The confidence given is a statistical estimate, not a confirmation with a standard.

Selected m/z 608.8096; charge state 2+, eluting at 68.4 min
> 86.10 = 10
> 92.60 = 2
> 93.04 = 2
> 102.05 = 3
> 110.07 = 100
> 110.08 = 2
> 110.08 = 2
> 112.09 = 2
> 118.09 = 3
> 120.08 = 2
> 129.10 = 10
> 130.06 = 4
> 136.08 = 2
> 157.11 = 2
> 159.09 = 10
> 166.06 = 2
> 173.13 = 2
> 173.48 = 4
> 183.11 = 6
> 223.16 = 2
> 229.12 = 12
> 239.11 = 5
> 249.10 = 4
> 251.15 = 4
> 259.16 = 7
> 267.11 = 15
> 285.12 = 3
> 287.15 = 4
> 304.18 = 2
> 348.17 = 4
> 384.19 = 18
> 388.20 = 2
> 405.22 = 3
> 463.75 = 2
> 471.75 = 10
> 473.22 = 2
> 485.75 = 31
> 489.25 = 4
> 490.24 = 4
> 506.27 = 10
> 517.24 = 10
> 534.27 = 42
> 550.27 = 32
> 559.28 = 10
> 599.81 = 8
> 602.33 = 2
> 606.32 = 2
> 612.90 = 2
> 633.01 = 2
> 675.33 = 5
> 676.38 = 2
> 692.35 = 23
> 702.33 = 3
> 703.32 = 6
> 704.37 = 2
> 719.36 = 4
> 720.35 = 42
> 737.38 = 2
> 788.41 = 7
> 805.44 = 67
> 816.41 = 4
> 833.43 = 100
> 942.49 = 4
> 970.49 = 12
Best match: RFTEWLHEV, 99%
Formula: C57H81N15O15
Theoretical neutral mass: 1215.6037 Da
Cleavages seen: 7 of 8
Protein's organism: Homo sapiens
Neutral mass: 1215.605 Da
What each peak is: immonium H (110.07) | b6 (833.43) | a6 (805.44) | b5 (720.35) | b4 (534.27) | b8²⁺ (550.27) | b7²⁺ (485.75) | a5 (692.35) | y3 (384.19) | HE internal (267.11) | y2-H2O (229.12) | b7 (970.49) | a4 (506.27) | b4-NH3 (517.24) | immonium W (159.09) | immonium L/I (86.10) | parent-H2O²⁺ (599.81) | b5-NH3 (703.32) | HE-CO internal (239.11) | HE-H2O internal (249.10) | LH internal (251.15) | a7 (942.49) | b6-NH3 (816.41) | b2-NH3 (287.15) | y1 (118.09) | b3 (405.22) | immonium E (102.05) | b5-H2O (702.33) | b3-NH3 (388.20) | LH-CO internal (223.16) | immonium R-NH3 (112.09) | immonium F (120.08) | b2 (304.18)

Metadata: Biological source: Homo sapiens. Which protease was used? None; the peptides were measured undigested. The fragmentation method was HCD, and the measurements were made on Orbitrap Fusion.